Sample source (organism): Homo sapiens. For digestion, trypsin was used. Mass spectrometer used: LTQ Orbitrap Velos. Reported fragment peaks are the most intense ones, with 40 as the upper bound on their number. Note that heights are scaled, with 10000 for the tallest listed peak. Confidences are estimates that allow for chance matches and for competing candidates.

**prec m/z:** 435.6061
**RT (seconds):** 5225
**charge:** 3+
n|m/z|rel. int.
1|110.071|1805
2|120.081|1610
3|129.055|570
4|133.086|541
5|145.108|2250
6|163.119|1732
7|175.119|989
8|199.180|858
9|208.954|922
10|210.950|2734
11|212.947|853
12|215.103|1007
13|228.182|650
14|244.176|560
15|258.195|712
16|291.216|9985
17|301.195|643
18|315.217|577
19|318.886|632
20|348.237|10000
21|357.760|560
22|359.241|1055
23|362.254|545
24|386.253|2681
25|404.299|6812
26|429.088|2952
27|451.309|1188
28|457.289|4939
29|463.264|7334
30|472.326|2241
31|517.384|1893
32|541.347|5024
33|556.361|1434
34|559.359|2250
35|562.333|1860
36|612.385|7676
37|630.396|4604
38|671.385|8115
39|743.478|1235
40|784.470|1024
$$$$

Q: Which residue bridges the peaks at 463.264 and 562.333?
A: The two peaks differ by 99.069; this matches valine (V), residue mass 99.068.

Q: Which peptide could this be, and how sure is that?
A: (+144.10)-LTLSALVDGK(+144.10), probability 99%

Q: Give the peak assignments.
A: 145.108 (intact tag), 215.103 (int(VD)), 258.195 (b1), 291.216 (y1), 348.237 (y2), 359.241 (b2), 463.264 (y3), 472.326 (b3), 541.347 (b4-H2O), 559.359 (b4), 562.333 (y4), 612.385 (b5-H2O), 630.396 (b5), 743.478 (b6)

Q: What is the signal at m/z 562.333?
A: m/z 562.333 is due to y4, that is, the last 4 residues (VDGK), charge 1+.